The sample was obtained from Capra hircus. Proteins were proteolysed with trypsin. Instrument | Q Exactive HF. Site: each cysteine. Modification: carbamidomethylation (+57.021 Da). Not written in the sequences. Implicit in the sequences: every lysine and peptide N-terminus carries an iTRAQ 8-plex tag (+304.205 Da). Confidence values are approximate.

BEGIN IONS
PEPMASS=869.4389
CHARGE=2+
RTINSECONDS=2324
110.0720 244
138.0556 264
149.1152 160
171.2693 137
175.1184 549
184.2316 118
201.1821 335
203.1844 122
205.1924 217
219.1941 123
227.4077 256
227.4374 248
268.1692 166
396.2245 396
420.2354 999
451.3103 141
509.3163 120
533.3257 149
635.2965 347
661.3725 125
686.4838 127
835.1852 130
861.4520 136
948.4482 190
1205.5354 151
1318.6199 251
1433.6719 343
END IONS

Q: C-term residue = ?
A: Arginine, R.

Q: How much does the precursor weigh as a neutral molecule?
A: Multiplying (m/z − 1.00728) by 2 gives a neutral mass of 1736.863 Da.

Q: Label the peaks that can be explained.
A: 175.1184 y_1; 420.2354 b_1; 533.3257 b_2; 635.2965 y_5; 661.3725 b_3; 861.4520 b_5; 948.4482 y_8; 1205.5354 y_10; 1318.6199 y_11

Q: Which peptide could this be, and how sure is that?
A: DIQEALEACQTR, high

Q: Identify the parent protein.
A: Transmembrane and coiled-coil domain family 1 (A0A8C2RRT6), residues 405 to 416 (not unique: other genes encoding it, 9).

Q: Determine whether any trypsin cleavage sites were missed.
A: None were missed.

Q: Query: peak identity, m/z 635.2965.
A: m/z 635.2965 is identified as y_5, representing the last 5 residues (ACQTR), charge 1+.

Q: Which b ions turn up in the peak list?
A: b1, b2, b3 and b5.